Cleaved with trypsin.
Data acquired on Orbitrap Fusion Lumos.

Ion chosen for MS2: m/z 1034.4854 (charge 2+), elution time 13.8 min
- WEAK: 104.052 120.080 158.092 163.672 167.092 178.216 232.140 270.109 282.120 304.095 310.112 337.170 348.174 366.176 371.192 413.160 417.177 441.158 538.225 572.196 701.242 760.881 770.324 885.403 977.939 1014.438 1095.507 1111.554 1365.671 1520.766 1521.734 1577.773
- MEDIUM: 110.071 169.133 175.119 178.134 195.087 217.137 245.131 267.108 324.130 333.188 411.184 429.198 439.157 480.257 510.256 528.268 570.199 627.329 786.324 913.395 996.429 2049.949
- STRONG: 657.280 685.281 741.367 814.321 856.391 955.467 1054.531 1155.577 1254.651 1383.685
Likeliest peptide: LMMDGHEVTVVDNFFTGR [0.99]
Error: +0.4 ppm
Share of listed intensity explained: 82%
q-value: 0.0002
Precursor neutral mass: 2066.956 Da
Order taken from the database: M3-D4
Annotated peaks: 175.119 (y(1)) | 232.140 (y(2)) | 333.188 (y(3)) | 480.257 (y(4)) | 627.329 (y(5)) | 741.367 (y(6)) | 856.391 (y(7)) | 955.467 (y(8)) | 1054.531 (y(9)) | 1155.577 (y(10)) | 1254.651 (y(11)) | 1383.685 (y(12)) | 1520.766 (y(13)) | 760.881 (y(13)^2+) | 1577.773 (y(14)) | 977.939 (y(17)^2+) | 245.131 (b(2)) | 685.281 (b(6)) | 814.321 (b(7)) | 913.395 (b(8)) | 1014.438 (b(9)) | 158.092 (y(1)-NH3) | 1365.671 (y(12)-H2O) | 996.429 (b(9)-H2O) | 1095.507 (b(10)-H2O) | 217.137 (a(2)) | 348.174 (a(3)) | 657.280 (a(6)) | 786.324 (a(7)) | 167.092 (int GH-CO) | 195.087 (int GH) | 267.108 (int HE) | 304.095 (int MDG) | 310.112 (int DGH) | 324.130 (int GHE) | 366.176 (int HEV) | 439.157 (int DGHE) | 441.158 (int MDGH) | 104.052 (imm M) | 110.071 (imm H) | 120.080 (imm F)